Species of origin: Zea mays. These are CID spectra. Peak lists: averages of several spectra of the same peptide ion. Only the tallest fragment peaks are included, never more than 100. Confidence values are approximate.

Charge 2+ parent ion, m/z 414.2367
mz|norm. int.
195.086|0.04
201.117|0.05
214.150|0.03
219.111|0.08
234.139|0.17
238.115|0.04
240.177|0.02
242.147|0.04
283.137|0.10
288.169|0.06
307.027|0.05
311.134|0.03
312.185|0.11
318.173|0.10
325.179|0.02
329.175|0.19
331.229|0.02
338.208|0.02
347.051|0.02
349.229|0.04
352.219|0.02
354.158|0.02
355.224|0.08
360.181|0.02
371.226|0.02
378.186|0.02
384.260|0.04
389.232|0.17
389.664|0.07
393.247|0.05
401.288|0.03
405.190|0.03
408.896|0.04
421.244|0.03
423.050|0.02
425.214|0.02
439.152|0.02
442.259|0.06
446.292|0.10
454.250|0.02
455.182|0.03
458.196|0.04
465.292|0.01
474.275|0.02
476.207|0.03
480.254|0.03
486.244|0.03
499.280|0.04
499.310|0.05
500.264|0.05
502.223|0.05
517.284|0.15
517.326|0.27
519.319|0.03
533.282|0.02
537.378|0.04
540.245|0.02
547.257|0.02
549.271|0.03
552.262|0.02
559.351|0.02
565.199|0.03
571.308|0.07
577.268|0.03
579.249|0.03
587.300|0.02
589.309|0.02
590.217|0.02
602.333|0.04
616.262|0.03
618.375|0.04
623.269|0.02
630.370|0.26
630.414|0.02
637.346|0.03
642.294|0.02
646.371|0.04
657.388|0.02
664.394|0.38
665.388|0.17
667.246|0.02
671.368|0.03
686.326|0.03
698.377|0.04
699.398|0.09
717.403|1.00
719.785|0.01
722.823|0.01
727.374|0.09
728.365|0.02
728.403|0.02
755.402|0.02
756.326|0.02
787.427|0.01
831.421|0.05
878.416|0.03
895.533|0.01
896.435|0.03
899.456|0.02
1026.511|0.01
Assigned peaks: y(2) +SK at 234.139, y(4) +VI at 446.292, y(5) +A at 517.326, y(6) +F at 664.394, b(2) +YF at 311.134, a(2) at 283.137, y(6) isotope at 665.388
Ranked matches: {"YFAVISK": "high"}
Chemical formula: C41H62N8O10
Bonds covered: 4 of 6
Order not fixed by the main ion series: V4-I5, S6-K7